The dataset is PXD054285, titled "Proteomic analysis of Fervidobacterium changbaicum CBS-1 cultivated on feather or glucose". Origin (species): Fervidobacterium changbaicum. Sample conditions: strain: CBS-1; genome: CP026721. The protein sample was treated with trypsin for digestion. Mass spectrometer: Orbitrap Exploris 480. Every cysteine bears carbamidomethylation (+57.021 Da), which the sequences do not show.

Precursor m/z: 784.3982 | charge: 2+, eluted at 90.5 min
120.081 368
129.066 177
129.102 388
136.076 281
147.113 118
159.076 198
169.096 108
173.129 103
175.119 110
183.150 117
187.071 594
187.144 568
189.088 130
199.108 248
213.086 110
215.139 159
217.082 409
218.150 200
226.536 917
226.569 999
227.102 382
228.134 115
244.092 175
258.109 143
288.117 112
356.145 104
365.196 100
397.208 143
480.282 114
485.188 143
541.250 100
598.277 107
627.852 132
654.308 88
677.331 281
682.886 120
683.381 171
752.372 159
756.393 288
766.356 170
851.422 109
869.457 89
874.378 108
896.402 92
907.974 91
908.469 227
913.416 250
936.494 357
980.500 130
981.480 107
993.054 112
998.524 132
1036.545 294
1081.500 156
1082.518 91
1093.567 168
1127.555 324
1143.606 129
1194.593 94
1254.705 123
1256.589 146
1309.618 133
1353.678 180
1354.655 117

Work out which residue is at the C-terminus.
K, lysine.

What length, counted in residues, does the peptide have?
13 amino acid residues.

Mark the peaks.
147.113 (y1), 218.150 (y2), 480.282 (y4), 756.393 (y6), 998.524 (y8), 1127.555 (y9), 677.331 (y11^2+), 215.139 (b2), 129.102 (y1-H2O), 980.500 (y8-H2O), 187.144 (a2), 356.145 (int PEE), 485.188 (int PEEE), 120.081 (immonium F), 136.076 (immonium Y)

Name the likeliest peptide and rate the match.
TLPEEEIFEYVAK
Estimated probability: 99%

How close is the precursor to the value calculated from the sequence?
The calculated m/z comes out at 784.3981, for an error of +0.1 ppm.